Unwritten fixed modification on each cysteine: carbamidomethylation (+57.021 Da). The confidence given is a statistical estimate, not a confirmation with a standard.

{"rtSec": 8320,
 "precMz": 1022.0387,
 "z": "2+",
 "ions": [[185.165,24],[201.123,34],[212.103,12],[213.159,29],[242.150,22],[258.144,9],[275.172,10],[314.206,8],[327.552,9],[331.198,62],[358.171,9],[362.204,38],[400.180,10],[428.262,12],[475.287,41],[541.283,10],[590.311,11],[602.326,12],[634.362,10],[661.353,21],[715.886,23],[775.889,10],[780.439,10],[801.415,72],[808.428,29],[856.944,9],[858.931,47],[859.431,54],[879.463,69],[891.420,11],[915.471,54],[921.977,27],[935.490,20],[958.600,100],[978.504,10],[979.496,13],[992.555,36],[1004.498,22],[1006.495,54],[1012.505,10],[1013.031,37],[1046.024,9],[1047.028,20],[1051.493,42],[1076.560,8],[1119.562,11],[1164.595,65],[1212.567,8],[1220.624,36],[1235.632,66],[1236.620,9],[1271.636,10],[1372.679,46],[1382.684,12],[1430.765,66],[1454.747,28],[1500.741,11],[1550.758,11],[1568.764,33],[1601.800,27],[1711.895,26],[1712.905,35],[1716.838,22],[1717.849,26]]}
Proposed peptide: SLLQTQHALGDAFADLSQK, near certain
Share of listed intensity explained: 43% | Source protein: Arfaptin-2 (ARFIP2, P53365) | Observed mass: 2042.063 Da
Assignments:
275.172 → y2 +QK
362.204 → y3 +S
475.287 → y4 +L
590.311 → y5 +D
661.353 → y6 +A
1051.493 → y10
1372.679 → y13 +HAL
1500.741 → y14 +Q
1601.800 → y15 +T
921.977 → y17^2 +LQ
978.504 → y18^2 +L
201.123 → b2 +SL
314.206 → b3 +L
808.428 → b7
879.463 → b8 +A
992.555 → b9 +L
1164.595 → b11 +GD
1235.632 → b12 +A
1382.684 → b13 +F
1568.764 → b15 +AD
258.144 → y2-NH3
1550.758 → b15-H2O
775.889 → b15-H2O^2
780.439 → a7
1013.031 → precursor-H2O^2
242.150 → int. LQ
358.171 → int. QTQ

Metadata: The biological material was derived from Homo sapiens. Sample details: material: cell lysate tryptic digest; method: 1D RP UHPLC-MS/MS, 240 min gradient. Fragmentation mode: HCD.